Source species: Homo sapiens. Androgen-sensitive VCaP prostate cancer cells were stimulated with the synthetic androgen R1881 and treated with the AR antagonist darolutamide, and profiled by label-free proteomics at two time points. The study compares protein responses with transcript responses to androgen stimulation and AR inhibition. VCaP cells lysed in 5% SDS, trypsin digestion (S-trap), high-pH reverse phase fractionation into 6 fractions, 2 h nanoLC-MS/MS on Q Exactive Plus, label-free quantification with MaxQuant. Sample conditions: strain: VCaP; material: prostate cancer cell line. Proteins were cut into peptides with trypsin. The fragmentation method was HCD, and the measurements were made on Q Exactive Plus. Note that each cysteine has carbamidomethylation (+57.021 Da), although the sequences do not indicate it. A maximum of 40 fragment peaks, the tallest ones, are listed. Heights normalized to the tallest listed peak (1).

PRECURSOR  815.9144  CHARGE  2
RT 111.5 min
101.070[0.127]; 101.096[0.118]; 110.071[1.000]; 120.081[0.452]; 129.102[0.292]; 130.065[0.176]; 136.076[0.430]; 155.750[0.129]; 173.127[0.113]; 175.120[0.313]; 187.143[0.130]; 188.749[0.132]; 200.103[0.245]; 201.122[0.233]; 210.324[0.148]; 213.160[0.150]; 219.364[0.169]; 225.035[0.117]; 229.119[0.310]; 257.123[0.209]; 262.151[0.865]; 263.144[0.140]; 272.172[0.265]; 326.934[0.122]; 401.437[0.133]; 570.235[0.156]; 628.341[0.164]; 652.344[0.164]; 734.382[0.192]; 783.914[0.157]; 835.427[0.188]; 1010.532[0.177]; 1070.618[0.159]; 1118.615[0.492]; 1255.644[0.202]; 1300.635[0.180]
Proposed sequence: DLM(ox)HGLITLMLDSR
Certainty: fairly confident
Elemental formula: C69H119N19O22S2 | Precursor mass error: -4.7 ppm | Backbone bonds with an ion: 9 of 13 | Protein: Cytoskeleton-associated protein 5 (CKAP5, Q14008) | Protein's organism: Homo sapiens | Order not fixed by the main ion series: D1-L2, M10-D12
Peak identities:
110.07 → immonium H
175.12 → y1
201.12 → a2
229.12 → b2
262.15 → y2
570.24 → b5
628.34 → y11++
734.38 → y6
783.91 → parent-CH4SO++
835.43 → y7
1010.53 → b9
1118.62 → y10